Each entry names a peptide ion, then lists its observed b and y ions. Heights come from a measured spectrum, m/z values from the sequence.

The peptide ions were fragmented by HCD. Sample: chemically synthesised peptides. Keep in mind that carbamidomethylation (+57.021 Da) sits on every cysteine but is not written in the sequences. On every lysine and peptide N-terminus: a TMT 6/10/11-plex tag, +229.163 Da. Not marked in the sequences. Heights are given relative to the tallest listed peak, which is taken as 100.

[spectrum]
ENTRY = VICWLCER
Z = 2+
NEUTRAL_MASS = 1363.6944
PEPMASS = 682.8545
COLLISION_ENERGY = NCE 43
m/z,norm. int.,assignment
175.119,100,y1
304.162,21,y2
329.239,96,b1
442.323,56,b2
464.192,16,y3
577.276,13,y4
602.353,91,b3
763.356,14,y5
788.433,34,b4
901.517,10,b5
923.386,18,y6
1036.470,27,y7
1061.547,2,b6

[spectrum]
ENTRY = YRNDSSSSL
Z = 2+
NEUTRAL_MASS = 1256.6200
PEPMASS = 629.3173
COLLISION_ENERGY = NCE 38
m/z,norm. int.,assignment
132.102,9,y1
219.134,21,y2
306.166,3,y3
389.706,100,b4^2
393.234,3,b1
433.222,6,b5^2
476.738,8,b6^2
520.254,15,b7^2
563.770,23,b8^2
778.405,5,b4
865.401,3,y8
952.469,2,b6
1039.501,3,b7

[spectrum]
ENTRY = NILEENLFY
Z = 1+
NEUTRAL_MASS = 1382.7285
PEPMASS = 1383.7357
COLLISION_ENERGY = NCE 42
m/z,norm. int.,assignment
344.213,100,b1
457.297,47,b2
570.381,23,b3
699.424,19,b4
828.466,9,b5
942.509,4,b6

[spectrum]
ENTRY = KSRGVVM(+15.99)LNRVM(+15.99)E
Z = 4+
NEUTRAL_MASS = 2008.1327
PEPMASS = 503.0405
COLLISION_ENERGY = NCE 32
m/z,norm. int.,assignment
148.060,2,y1
411.590,2,b7^3
487.299,100,b9^3
539.333,1,b10^3